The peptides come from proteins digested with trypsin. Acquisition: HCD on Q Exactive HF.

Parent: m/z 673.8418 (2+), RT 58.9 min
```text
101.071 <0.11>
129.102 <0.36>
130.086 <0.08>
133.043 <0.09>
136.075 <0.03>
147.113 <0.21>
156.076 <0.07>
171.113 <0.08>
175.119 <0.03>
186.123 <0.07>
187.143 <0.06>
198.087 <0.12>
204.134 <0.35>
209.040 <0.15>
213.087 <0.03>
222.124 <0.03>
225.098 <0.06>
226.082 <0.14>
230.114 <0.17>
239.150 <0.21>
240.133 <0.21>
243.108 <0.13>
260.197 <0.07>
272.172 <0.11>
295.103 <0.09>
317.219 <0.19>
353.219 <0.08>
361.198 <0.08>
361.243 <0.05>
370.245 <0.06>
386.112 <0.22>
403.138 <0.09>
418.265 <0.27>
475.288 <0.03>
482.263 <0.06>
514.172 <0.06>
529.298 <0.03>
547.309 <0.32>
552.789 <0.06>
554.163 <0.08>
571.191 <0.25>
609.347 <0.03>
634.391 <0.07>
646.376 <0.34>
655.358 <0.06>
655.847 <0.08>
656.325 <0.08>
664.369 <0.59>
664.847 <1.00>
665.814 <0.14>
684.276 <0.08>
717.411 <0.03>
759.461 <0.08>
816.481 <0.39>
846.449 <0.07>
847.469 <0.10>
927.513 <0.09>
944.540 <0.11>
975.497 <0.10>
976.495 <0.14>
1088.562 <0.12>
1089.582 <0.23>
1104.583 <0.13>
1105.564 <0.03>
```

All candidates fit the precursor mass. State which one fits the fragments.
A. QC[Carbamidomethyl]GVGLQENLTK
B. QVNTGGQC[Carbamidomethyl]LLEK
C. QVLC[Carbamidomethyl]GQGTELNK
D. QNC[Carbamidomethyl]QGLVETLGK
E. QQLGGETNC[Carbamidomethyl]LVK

Answer: D
Matched b and y ions by option: 3 for A, 1 for B, 1 for C, 12 for D and 1 for E.

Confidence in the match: very high
Identified fragments: y1 (147.11); y2 (204.13); y3 (317.22); y4 (418.27); y5 (547.31); y6 (646.38); y7 (759.46); y8 (816.48); y9 (944.54); y10^2 (552.79); b2 (243.11); b3 (403.14); y1-H2O (129.10); y1-NH3 (130.09); y2-H2O (186.12); y5-H2O (529.30); y9-NH3 (927.51); b2-H2O (225.10); b2-NH3 (226.08); b3-NH3 (386.11); b4-NH3 (514.17); b5-NH3 (571.19); b6-NH3 (684.28); a1 (101.07); int. GL (171.11); imm(C(cam)) (133.04)
Likely interfering peptide: QKLEEELNTLK (2+, m/z 672.87): y2 (260.20); y3 (361.24); b3 (370.25); y4 (475.29); y6 (717.41); y8 (975.50)